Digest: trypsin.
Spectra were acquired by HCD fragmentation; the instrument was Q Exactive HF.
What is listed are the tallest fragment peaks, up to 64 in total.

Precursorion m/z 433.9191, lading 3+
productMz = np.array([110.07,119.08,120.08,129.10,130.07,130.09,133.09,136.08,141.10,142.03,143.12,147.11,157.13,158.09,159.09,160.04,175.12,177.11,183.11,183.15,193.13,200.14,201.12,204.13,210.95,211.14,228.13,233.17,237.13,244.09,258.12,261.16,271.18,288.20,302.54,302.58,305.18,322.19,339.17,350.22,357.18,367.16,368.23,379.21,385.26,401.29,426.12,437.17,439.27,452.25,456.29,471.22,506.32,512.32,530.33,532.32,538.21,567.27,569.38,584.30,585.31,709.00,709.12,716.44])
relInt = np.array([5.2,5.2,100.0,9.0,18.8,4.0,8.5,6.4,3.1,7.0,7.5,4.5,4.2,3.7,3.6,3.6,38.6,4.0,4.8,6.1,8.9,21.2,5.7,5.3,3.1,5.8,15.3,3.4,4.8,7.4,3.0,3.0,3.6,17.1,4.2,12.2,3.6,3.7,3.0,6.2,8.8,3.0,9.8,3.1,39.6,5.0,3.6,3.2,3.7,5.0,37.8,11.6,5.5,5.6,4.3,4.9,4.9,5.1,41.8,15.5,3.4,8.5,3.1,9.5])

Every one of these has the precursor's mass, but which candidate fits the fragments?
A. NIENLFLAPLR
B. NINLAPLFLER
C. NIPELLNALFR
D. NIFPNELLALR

It is A, NIENLFLAPLR. Matched b and y ions per candidate: 11 for A, 2 for B, 4 for C and 3 for D.

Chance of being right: 0.99
What each peak is: 175.12 [y1]; 288.20 [y2]; 385.26 [y3]; 193.13 [y3^2]; 456.29 [y4]; 569.38 [y5]; 716.44 [y6]; 228.13 [b2]; 357.18 [b3]; 471.22 [b4]; 584.30 [b5]; 158.09 [y1-NH3]; 271.18 [y2-NH3]; 368.23 [y3-NH3]; 439.27 [y4-NH3]; 350.22 [y6-NH3^2]; 339.17 [b3-H2O]; 567.27 [b5-NH3]; 200.14 [a2]; 183.15 [int. PL-CO]; 211.14 [int. PL]; 233.17 [int. LF-CO]; 244.09 [int. EN]; 261.16 [int. LF]; 120.08 [imm(F)]